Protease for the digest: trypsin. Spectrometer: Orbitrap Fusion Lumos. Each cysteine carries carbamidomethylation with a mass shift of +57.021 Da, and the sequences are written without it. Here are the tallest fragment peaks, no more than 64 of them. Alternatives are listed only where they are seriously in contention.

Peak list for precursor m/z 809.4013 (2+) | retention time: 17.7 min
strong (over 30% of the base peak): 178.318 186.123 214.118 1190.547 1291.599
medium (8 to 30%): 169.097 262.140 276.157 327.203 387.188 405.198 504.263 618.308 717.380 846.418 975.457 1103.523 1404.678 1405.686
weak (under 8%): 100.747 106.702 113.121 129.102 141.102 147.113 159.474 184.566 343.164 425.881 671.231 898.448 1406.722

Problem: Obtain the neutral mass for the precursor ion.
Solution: Take the m/z, subtract 1.00728, multiply what remains by 2, and you get 1616.788 Da.

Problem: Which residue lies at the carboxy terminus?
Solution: Lysine, i.e. K.

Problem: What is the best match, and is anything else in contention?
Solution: NVITSQEEVNVEEK - 0.99

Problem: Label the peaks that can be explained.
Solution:
mz,ion
129.102,y1-H2O
147.113,y1
186.123,a2
214.118,b2
276.157,y2
327.203,b3
387.188,y3-H2O
405.198,y3
504.263,y4
618.308,y5
717.380,y6
846.418,y7
975.457,y8
1103.523,y9
1190.547,y10
1291.599,y11
1404.678,y12
1405.686,y12 iso1

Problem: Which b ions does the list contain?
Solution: b2 and b3.

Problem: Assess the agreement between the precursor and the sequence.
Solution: That is an error of -0.8 ppm, since the calculated m/z is 809.4019.

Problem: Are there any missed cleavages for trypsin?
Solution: None.